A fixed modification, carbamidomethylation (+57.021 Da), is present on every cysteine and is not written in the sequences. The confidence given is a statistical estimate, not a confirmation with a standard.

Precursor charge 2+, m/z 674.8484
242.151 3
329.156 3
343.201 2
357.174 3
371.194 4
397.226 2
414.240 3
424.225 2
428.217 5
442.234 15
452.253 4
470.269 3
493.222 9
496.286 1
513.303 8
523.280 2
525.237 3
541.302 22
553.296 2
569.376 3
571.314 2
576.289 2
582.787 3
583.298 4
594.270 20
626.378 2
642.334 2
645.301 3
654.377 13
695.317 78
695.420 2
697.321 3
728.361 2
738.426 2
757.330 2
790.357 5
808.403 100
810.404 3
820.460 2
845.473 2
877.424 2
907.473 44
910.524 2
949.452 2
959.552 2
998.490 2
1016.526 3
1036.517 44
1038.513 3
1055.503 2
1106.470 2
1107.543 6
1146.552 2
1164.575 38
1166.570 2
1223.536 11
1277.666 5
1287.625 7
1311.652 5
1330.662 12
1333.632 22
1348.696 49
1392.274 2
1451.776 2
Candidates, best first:
- ALGAEVITTCSAR | 99%
Elemental formula: C55H97N17O20S | Calculated monoisotopic mass: 1347.6816 Da | Precursor error: +0.4 ppm | Share of listed intensity explained: 74% | Cleavages seen: 10 of 12 | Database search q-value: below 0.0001
Fragment ions: b3+ (242.151) | int(LGAE) (371.194) | a5+ (414.240) | b5-H2O+ (424.225) | b5+ (442.234) | y4+ (493.222) | a6+ (513.303) | b6+ (541.302) | y11++ (582.787) | y5+ (594.270) | y6+ (695.317) | y7+ (808.403) | y8+ (907.473) | b10+ (1016.526) | y9+ (1036.517) | y10+ (1107.543) | y11-H2O+ (1146.552) | y11+ (1164.575) | y12+ (1277.666) | p+ (1348.696)

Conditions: The sample was obtained from Phytophthora nicotianae. Sample conditions: material: zoospore flagella membrane fraction; time: zoospore stage; medium: V8 liquid medium, then 2% water agar for 7 days, zoospores released in water; extract: membrane-enriched (Mem-PER), SDS-PAGE gel band in-gel tryptic digest. Digestion: trypsin. Measured on timsTOF Pro.